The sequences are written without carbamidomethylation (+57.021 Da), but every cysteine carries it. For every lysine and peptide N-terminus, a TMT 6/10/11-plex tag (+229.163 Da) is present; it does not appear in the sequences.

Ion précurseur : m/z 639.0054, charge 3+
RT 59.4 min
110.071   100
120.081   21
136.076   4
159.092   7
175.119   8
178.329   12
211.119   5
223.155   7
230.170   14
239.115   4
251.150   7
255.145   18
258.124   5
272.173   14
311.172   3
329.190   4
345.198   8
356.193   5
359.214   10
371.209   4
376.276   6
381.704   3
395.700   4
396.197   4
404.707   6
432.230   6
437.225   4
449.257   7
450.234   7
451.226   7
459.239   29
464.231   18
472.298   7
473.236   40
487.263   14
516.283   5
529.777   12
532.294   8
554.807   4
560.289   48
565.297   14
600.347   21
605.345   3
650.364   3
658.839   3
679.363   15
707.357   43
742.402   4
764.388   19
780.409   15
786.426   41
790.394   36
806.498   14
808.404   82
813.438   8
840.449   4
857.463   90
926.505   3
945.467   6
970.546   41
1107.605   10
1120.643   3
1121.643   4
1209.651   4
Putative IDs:
  DSQFTHLAWINTPR: very high, 99%
Formula: C84[13C]4H132N23[15N]O24; Theoretical neutral mass: 1913.9951 Da; Precursor error: -0.4 ppm; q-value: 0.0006; Neutral mass: 1913.994 Da; Stretches of unproven order: N11-T12
Identified fragments: {"imm. H": 110.071, "imm. F": 120.081, "imm. W": 159.092, "y1+": 175.119, "int TH-CO": 211.119, "int HL-CO": 223.155, "intact tag": 230.170, "int TH": 239.115, "int HL": 251.150, "y2-NH3+": 255.145, "int AW": 258.124, "y2+": 272.173, "b1+": 345.198, "y3-NH3+": 356.193, "int LAW": 371.209, "b2+": 432.230, "b6-H2O++": 464.231, "b6++": 473.236, "y4+": 487.263, "b7++": 529.777, "a3+": 532.294, "b3+": 560.289, "b8++": 565.297, "y5+": 600.347, "a4+": 679.363, "b4+": 707.357, "a5+": 780.409, "y6+": 786.426, "b5-H2O+": 790.394, "b5+": 808.404, "y7+": 857.463, "b6+": 945.467, "y8+": 970.546, "y9+": 1107.605}

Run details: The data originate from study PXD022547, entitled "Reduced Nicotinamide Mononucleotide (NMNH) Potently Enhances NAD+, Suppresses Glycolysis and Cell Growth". Organism: Homo sapiens. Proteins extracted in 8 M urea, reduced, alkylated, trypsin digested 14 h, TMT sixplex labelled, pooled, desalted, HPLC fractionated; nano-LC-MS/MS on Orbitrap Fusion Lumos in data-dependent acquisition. Experimental condition: material: cultured cells. The protein sample was treated with trypsin for digestion. Instrument: Orbitrap Fusion Lumos (fragmentation by HCD).